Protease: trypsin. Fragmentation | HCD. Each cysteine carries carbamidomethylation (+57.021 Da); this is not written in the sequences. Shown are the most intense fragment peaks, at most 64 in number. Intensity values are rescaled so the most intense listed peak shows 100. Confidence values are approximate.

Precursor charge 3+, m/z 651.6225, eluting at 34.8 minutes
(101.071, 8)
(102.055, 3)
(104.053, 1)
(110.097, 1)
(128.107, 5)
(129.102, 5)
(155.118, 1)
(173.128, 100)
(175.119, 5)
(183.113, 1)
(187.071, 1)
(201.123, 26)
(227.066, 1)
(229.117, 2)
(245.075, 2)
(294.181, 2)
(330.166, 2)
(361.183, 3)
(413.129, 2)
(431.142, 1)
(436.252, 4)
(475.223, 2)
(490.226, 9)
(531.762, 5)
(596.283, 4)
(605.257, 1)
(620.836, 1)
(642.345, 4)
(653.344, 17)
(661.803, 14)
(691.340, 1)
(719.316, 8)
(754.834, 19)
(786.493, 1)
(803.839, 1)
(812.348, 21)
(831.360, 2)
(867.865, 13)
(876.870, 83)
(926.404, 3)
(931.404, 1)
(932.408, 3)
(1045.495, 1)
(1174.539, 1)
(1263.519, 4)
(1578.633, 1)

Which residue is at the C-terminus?
Arginine (R).

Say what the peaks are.
imm. E: 102.055
imm. M: 104.053
a2: 173.128
y1: 175.119
b2-H2O: 183.113
internal DA: 187.071
b2: 201.123
internal ED-H2O: 227.066
internal VE: 229.117
internal ED: 245.075
b3: 330.166
y3: 361.183
internal EDAD: 431.142
y8++: 475.223
y4: 490.226
y9++: 531.762
y10++: 596.283
y5: 605.257
y11++: 661.803
y12++: 719.316
y13++: 754.834
y14-NH3++: 803.839
y14++: 812.348
y7-NH3: 831.360
y15-H2O++: 867.865
y15++: 876.870
y16++: 926.404
y8-NH3: 932.408
y9-NH3: 1045.495
y10-NH3: 1174.539

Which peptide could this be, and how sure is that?
TVEDADMELTSRDEGER
Assignment confidence: 99%
Other candidates: none in contention

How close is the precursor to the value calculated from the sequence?
Calculation gives m/z 651.6216, hence an error of +1.4 ppm.